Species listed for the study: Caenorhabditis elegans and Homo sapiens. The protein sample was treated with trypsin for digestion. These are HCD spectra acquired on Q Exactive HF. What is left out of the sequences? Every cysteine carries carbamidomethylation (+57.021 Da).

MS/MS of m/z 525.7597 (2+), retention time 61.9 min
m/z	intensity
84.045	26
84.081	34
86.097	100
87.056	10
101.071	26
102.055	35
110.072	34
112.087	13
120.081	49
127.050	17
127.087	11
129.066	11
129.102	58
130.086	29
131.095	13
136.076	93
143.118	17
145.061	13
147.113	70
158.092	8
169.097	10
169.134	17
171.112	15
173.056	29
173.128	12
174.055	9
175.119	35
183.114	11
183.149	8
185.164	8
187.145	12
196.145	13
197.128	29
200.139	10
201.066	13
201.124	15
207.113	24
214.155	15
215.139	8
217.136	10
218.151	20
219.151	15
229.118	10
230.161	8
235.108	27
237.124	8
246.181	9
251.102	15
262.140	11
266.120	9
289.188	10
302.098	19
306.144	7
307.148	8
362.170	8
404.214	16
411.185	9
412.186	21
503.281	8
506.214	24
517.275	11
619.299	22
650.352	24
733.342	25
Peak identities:
y(1)	147.113
y(2)	218.151
y(3)	289.188
y(4)	404.214
y(5)	503.281
y(6)	650.352
b(2)	173.056
b(3)	302.098
y(1)-H2O	129.102
y(1)-NH3	130.086
y(2)-H2O	200.139
y(2)-NH3	201.124
a(2)	145.061
internal-FVD	362.170
imm E-H2O	84.045
imm K-NH3	84.081
imm E	102.055
imm F	120.081
Candidate: GDEVFVDAAK
Probability: 0.99
Monoisotopic mass: 1049.5029 Da | Backbone bonds with an ion: 8 of 9 | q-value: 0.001 | Protein: Evolutionarily conserved signaling intermediate in Toll pathway, mitochondrial (CELE_Y17G9B.5, Q9N580) | Protein positions: 235-244 | Measured neutral mass: 1049.505 Da